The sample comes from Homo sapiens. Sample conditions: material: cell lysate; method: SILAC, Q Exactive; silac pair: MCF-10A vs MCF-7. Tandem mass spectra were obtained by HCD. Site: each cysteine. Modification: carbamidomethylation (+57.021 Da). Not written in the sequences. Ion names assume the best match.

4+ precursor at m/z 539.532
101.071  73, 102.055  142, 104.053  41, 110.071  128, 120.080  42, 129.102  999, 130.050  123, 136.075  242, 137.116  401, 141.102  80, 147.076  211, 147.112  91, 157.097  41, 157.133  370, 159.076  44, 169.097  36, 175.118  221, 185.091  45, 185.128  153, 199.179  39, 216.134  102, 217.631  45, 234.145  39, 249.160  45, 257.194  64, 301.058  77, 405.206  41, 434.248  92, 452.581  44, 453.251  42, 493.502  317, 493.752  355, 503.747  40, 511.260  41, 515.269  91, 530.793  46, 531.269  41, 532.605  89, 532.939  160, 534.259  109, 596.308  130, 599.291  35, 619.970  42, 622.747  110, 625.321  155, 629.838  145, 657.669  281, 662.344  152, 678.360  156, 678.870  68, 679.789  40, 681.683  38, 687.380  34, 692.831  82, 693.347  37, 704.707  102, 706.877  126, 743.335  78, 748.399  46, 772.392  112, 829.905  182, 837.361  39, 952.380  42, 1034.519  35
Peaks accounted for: {"y1+ +R": 175.118, "y3+ +TE": 405.206, "y4+ +E": 534.259, "y5+ +K": 662.344, "y10++": 629.838, "y11++ +P": 678.360, "y11+++": 452.581, "y12++ +G": 706.877, "y13++ +M": 772.392, "y13+++": 515.269, "y14++ +D": 829.905, "y15+++ +K": 596.308, "y16+++ +S": 625.321, "y17+++ +P": 657.669, "y17++++": 493.502, "y18++++ +A": 511.260, "b2+ +LA": 185.128, "b5++ +PSK": 249.160, "a2+": 157.133, "imm E": 102.055, "imm M": 104.053, "y17++++ isotope": 493.752}
Likeliest peptide: LAPSKDMGPPKENKKETER
Posterior probability: 99%
Modified residues: none; Monoisotopic mass: 2154.1103 Da; Bonds covered: 13 of 18; Measured neutral mass: 2154.099 Da; Residues the ladder does not order: P10-K14, T17-E18